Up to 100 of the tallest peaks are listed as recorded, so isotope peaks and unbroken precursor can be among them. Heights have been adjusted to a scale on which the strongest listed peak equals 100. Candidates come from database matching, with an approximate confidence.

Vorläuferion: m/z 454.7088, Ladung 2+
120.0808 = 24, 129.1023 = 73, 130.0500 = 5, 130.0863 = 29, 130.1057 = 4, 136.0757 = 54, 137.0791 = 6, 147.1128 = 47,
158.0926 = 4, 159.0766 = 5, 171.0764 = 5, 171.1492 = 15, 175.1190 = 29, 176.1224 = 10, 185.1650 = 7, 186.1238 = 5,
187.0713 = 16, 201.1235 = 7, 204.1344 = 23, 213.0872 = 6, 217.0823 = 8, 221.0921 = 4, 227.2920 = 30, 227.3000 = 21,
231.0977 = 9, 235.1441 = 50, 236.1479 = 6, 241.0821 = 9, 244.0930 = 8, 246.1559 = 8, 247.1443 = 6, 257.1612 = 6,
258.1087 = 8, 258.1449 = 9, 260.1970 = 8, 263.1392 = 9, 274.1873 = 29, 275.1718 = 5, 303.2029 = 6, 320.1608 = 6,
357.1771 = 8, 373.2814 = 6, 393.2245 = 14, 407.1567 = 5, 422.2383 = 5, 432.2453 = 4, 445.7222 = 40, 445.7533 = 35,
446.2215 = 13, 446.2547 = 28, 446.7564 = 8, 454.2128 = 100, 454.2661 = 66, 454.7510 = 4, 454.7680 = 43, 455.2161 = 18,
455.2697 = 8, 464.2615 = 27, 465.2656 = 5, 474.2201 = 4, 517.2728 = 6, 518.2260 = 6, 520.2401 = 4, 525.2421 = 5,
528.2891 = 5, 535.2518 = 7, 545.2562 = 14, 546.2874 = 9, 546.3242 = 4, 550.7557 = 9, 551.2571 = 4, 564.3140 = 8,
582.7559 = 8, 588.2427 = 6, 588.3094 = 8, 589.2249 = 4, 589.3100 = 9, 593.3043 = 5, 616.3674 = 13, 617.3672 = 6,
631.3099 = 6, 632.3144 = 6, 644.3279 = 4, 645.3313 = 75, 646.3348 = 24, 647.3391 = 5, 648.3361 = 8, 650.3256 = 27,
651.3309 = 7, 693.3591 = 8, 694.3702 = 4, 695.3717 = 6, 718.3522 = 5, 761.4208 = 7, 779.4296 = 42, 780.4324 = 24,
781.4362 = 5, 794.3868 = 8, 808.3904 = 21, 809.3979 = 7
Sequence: EEGEAFAR
Match probability: 0.90
Chemical formula: C38H57N11O15
Precursor mass error: -0.6 ppm
Share of listed intensity explained: 14%
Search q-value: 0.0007
Order taken from the database: none
Annotated peaks: 120.08: imm. F, 158.09: y1-NH3, 175.12: y1, 176.12: y1 iso1, 231.10: a2, 241.08: b2-H2O, 246.16: y2, 393.22: y3, 446.25: y4-H2O, 464.26: y4, 465.27: y4 iso1, 593.30: y5, 650.33: y6, 651.33: y6 iso1
Probably mixed in: QSFNEVGK [z=2] - 147.11: y1, 204.13: y2, 303.20: y3, 432.25: y4, 546.29: y5, 693.36: y6

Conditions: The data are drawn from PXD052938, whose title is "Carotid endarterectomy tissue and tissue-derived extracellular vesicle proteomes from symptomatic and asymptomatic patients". Sample organism: Homo sapiens. Enzymatic digestion was performed using trypsin. The instrument was Orbitrap Exploris 480, and the fragmentation method was HCD.